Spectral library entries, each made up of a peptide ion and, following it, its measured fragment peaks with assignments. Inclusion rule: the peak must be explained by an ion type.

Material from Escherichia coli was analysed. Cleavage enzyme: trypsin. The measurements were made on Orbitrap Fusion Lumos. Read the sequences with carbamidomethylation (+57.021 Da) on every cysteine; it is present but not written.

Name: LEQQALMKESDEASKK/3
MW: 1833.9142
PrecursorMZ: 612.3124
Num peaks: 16
129.102 39 y(1)-18
147.113 16 y(1)
215.139 100 a(2)
243.133 36 b(2)
371.193 20 b(3)
562.321 17 y(5)
668.843 30 y(12)^2+
732.871 34 y(13)^2+
764.373 20 y(7)
787.894 31 y(14)-18^2+
788.391 74 y(14)-17^2+
796.901 36 y(14)^2+
861.422 69 y(15)^2+
893.419 17 y(8)
1021.516 30 y(9)
1152.560 22 y(10)
Probability correct: 99%

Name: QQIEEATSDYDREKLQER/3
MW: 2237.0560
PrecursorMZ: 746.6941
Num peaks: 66
136.076 2 immonium Y
157.109 1 y(1)-18
158.093 2 y(1)-17
173.093 2 int. AT
175.119 30 y(1)
214.156 2 int. QI-28
215.140 8 int. IE-28
229.130 3 a(2)
231.098 3 int. EE-28
239.115 52 b(2)-18
240.099 62 b(2)-17
241.082 7 int. EE-18
242.150 2 int. QI
243.134 19 int. IE
257.125 27 b(2)
259.093 12 int. EE
287.136 2 y(2)-17
304.162 4 y(2)
312.120 3 int. EEA-18
330.130 4 int. EEA
352.199 12 b(3)-18
353.183 29 b(3)-17
354.167 3 int. IEE-18
370.209 6 b(3)
372.177 8 int. IEE
415.195 2 y(3)-17
432.221 5 y(3)
471.263 4 y(7)-17^2+
479.777 47 y(7)^2+
481.242 7 b(4)-18
482.225 8 b(4)-17
528.777 1 y(8)-17^2+
537.290 3 y(8)^2+
545.306 6 y(4)
609.817 3 y(9)-18^2+
610.284 3 b(5)-18
610.312 5 y(9)-17^2+
618.822 60 y(9)^2+
667.825 2 y(10)-17^2+
673.402 7 y(5)
676.336 7 y(10)^2+
681.323 2 b(6)-18
711.343 3 y(11)-17^2+
719.853 20 y(11)^2+
740.692 100 parent-18^3+
761.372 3 y(12)-18^2+
761.868 5 y(12)-17^2+
770.376 36 y(12)^2+
784.434 2 y(6)-18
796.890 5 y(13)-18^2+
797.387 8 y(13)-17^2+
802.445 5 y(6)
805.895 60 y(13)^2+
861.412 11 y(14)-18^2+
861.912 13 y(14)-18^2+ 13C
870.416 49 y(14)^2+
925.933 17 y(15)-18^2+
934.938 63 y(15)^2+
958.546 2 y(7)
982.475 3 y(16)-18^2+
982.973 5 y(16)-17^2+
984.427 3 b(9)-18
991.480 47 y(16)^2+
1023.478 2 b(17)-18^2+
1046.998 3 y(17)-17^2+
1055.510 2 y(17)^2+
Probability correct: 99%

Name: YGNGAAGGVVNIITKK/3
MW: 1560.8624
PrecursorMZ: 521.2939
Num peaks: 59
129.066 2 int. GA
129.102 12 y(1)-18
130.086 2 y(1)-17
136.076 100 immonium Y
147.113 6 y(1)
172.072 11 int. GN
186.124 3 int. VN-28
193.097 14 a(2)
200.103 4 int. GAA
200.139 4 int. NI-28
214.119 8 int. VN
221.092 23 b(2)
228.134 3 int. NI
229.093 5 int. GNG
230.150 8 int. TK
243.109 11 int. NGA
275.208 8 y(2)
285.155 4 int. AGGV
300.130 4 int. GNGA
314.146 5 int. NGAA
327.202 3 int. VNI
335.134 4 b(3)
341.218 3 int. NII
358.737 3 y(6)^2+
376.255 20 y(3)
392.157 3 b(4)
408.271 8 y(7)^2+
442.265 3 int. NIIT
446.166 4 b(5)-17
463.194 2 b(5)
486.315 6 y(9)^2+
489.339 25 y(4)
514.827 21 y(10)^2+
515.619 4 parent-17^3+
517.204 3 b(6)-17
550.345 26 y(11)^2+
585.864 11 y(12)^2+
602.424 11 y(5)
614.375 23 y(13)^2+
630.263 8 b(8)-18
631.245 8 b(8)-17
648.272 5 b(8)
662.881 3 y(14)-17^2+
671.397 13 y(14)^2+
690.900 4 y(15)-18^2+
691.395 14 y(15)-17^2+
699.444 5 y(6)-17
699.907 26 y(15)^2+
716.467 35 y(6)
729.330 4 b(9)-18
730.316 7 b(9)-17
747.341 4 b(9)
798.508 4 y(7)-17
815.535 30 y(7)
829.385 2 b(10)-17
914.605 6 y(8)
971.626 12 y(9)
1028.646 29 y(10)
1099.684 20 y(11)
Probability correct: 99%

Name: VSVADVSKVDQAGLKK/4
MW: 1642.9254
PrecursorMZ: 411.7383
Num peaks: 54
129.102 35 y(1)-18
130.086 3 y(1)-17
143.118 6 int. VA-28
147.113 6 y(1)
159.077 2 int. AD-28
159.113 100 a(2)
169.097 3 b(2)-18
171.113 5 int. VA
187.072 5 int. AD
187.108 39 b(2)
198.124 2 int. SK-18
215.103 3 int. DV
216.134 17 int. SK
242.186 2 int. LK
244.093 1 int. DQ
257.197 2 y(2)-18
258.145 3 int. SVA
268.166 2 b(3)-18
275.208 11 y(2)
286.140 7 int. VAD
297.192 2 int. VSK-18
302.135 2 int. DVS
315.203 3 int. VSK
343.197 1 int. KVD
372.151 2 int. DQAG
373.172 6 int. SVAD
388.292 2 y(3)
414.271 2 int. VSKV
430.230 3 int. DVSK
445.313 9 y(4)
454.230 1 b(5)-18
472.240 1 b(5)
493.803 7 y(9)^2+
516.351 6 y(5)
528.314 2 y(10)-18^2+
528.809 1 y(10)-17^2+
537.319 18 y(10)^2+
577.849 2 y(11)-18^2+
586.854 12 y(11)^2+
627.382 5 y(6)-17
635.363 1 y(12)-18^2+
635.858 2 y(12)-17^2+
644.367 15 y(12)^2+
644.409 7 y(6)
670.881 3 y(13)-18^2+
671.379 3 y(13)-17^2+
679.886 34 y(13)^2+
742.409 1 y(7)-17
759.436 16 y(7)
840.494 2 y(8)-18
841.485 1 y(8)-17
858.505 21 y(8)
986.600 5 y(9)
1073.632 9 y(10)
Probability correct: 99%

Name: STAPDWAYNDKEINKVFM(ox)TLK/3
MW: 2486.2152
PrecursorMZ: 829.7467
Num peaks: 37
129.102 36 y(1)-18
136.076 25 immonium Y
159.092 21 immonium W
171.076 100 b(2)-18
189.087 27 b(2)
242.113 60 b(3)-18
260.197 9 y(2)
284.124 19 int. APD
361.244 15 y(3)
373.151 12 int. DWA
399.166 37 int. PDW
444.282 11 y(4)-64
470.204 28 int. APDW
486.255 15 int. DKEI
498.782 9 y(8)^2+
508.280 10 y(4)
591.349 11 y(5)-64
655.349 22 y(5)
683.893 11 y(11)^2+
690.419 10 y(6)-64
743.376 29 y(18)^3+
798.427 11 y(13)^2+
879.958 29 y(14)^2+
883.478 24 y(15)-64^2+
915.477 20 y(15)^2+
915.977 27 y(15)^2+ 13C
976.515 16 y(16)-64^2+
977.019 22 y(16)-64^2+ 13C
1000.000 13 y(16)-17^2+
1008.518 22 y(16)^2+
1034.030 10 y(17)-64^2+
1066.030 13 y(17)^2+
1082.558 21 y(18)-64^2+
1114.559 43 y(18)^2+
1302.771 10 y(11)-64
1366.785 10 y(11)
1481.802 10 y(12)
Probability correct: 99%